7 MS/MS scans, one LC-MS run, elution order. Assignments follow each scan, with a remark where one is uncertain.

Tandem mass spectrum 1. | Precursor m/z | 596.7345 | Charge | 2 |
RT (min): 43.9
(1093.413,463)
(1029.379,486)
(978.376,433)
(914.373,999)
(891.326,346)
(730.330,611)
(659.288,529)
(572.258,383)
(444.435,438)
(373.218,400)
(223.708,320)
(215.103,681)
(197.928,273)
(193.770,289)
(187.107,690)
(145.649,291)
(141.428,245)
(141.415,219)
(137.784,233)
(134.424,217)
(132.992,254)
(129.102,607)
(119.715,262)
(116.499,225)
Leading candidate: VDSC(+58.01)ASM(+15.99)YSR
Assignment confidence: confident, 99%
Could also be: none
PTMs: carboxymethylation on C4 and oxidation on M7 | Intensity explained: 52% | Bonds covered: 6 of 9 | Neutral mass: 1191.454 Da | Stretches of unproven order: M7-R10
Peak annotations: y(4) = 572.26 | y(5) = 659.29 | y(6) = 730.33 | y(7) = 891.33 | y(8) = 978.38 | y(9) = 1093.41 | b(2) = 215.10 | y(8)-CH4SO = 914.37 | a(2) = 187.11

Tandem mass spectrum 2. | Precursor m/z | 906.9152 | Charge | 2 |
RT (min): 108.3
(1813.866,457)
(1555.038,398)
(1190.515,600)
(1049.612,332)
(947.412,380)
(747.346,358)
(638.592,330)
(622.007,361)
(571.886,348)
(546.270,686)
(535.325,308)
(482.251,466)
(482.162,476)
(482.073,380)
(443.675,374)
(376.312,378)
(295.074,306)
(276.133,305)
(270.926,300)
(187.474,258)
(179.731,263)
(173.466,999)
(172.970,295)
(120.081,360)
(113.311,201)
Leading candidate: FQTFVQDAESNPLC(+58.01)R
Assignment confidence: fairly confident, 90%
Could also be: none
PTMs: carboxymethylation on C14 | Intensity explained: 27% | Bonds covered: 5 of 14 | Neutral mass: 1811.816 Da | Stretches of unproven order: F1-Q2, T3-V5, Q6-D7, A8-E9, S10-N11, P12-R15
Peak annotations: y(4) = 546.27 | y(6) = 747.35 | y(8) = 947.41 | y(10) = 1190.52 | b(2) = 276.13 | imm(F) = 120.08

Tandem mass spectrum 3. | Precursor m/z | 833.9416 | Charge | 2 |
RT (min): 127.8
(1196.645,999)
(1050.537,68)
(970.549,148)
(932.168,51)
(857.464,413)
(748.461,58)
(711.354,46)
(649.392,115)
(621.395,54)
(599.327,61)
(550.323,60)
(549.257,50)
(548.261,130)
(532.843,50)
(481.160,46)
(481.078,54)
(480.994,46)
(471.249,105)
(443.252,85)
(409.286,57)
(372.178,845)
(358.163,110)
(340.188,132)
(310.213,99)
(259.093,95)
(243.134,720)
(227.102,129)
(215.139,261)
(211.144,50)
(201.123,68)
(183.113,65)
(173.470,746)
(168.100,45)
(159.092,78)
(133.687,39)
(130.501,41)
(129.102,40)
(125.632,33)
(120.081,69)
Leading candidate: IEDLSQQVHKAAAEK
Assignment confidence: fairly confident, 90%
Could also be: none
PTMs: none | Intensity explained: 38% | Bonds covered: 4 of 14 | Neutral mass: 1665.869 Da | Stretches of unproven order: I1-E2, S5-H9, K10-K15
Peak annotations: y(11) = 1196.65 | b(2) = 243.13 | b(3) = 358.16 | b(4) = 471.25 | b(9) = 1050.54 | y(1)-H2O = 129.10 | a(2) = 215.14 | a(4) = 443.25

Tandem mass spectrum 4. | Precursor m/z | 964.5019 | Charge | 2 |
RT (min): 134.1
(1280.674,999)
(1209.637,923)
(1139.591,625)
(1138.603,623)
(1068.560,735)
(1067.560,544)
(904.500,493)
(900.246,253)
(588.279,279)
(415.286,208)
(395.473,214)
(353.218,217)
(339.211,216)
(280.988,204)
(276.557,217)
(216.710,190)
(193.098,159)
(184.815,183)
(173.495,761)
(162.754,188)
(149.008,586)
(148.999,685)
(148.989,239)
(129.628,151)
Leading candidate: VGLTNYAAAYC(+58.01)TGLLLAR
Assignment confidence: fairly confident, 90%
Could also be: none
PTMs: carboxymethylation on C11 | Intensity explained: 38% | Bonds covered: 5 of 17 | Neutral mass: 1926.989 Da | Stretches of unproven order: V1-Y6, C11-R18
Peak annotations: y(8) = 904.50 | y(9) = 1067.56 | y(10) = 1138.60 | y(11) = 1209.64 | y(12) = 1280.67 | b(4)-H2O = 353.22

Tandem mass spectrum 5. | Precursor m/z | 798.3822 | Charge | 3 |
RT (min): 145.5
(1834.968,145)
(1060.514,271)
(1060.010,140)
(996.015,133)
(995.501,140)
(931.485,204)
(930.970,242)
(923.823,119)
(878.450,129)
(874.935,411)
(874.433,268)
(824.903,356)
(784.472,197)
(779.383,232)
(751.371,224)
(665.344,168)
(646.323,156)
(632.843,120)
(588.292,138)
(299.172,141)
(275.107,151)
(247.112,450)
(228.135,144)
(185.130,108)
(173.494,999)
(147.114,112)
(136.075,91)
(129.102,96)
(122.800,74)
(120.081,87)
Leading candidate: C(+58.01)LEELVFGDVENDEDALLRR
Assignment confidence: fairly confident, 90%
Could also be: none
PTMs: carboxymethylation on C1 | Intensity explained: 47% | Bonds covered: 7 of 19 | Neutral mass: 2392.125 Da | Stretches of unproven order: C1-L2, G8-D9, V10-R20
Peak annotations: y(11)²⁺ = 665.34 | y(13)²⁺ = 751.37 | y(14)²⁺ = 824.90 | y(15)²⁺ = 874.43 | y(16)²⁺ = 930.97 | y(17)²⁺ = 995.50 | y(18)²⁺ = 1060.01 | b(2) = 275.11 | a(2) = 247.11 | imm(F) = 120.08 | y(15)²⁺ 13C = 874.94 | y(18)²⁺ 13C = 1060.51

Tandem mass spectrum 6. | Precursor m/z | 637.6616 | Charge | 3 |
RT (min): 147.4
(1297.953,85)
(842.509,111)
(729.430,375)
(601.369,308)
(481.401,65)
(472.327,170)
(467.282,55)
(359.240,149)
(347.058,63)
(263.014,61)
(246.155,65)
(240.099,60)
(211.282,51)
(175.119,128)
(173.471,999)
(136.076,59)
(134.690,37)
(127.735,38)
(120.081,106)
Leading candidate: LFEM(+15.99)GFAEQLQEIIAR
Assignment confidence: fairly confident, 90%
Could also be: none
PTMs: oxidation on M4 | Intensity explained: 47% | Bonds covered: 7 of 15 | Neutral mass: 1909.963 Da | Stretches of unproven order: L1-Q9
Peak annotations: y(1) = 175.12 | y(2) = 246.16 | y(3) = 359.24 | y(4) = 472.33 | y(5) = 601.37 | y(6) = 729.43 | y(7) = 842.51 | imm(F) = 120.08

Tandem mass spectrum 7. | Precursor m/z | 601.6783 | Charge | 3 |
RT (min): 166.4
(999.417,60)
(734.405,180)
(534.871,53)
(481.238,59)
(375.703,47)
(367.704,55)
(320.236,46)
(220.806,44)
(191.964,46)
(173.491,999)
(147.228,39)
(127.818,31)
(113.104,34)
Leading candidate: AFPVLLLDTVPWYLR
Assignment confidence: tentative, 60%
Could also be: none
Neutral mass: 1802.013 Da
Peak annotations: y(5) = 734.41 | y(5)²⁺ = 367.70

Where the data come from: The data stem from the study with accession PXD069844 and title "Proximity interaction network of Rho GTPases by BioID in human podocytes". Sample origin: Homo sapiens. Sample conditions: material: immortalized podocytes, streptavidin pulldown. The sample was digested using trypsin. Measured on Orbitrap Fusion.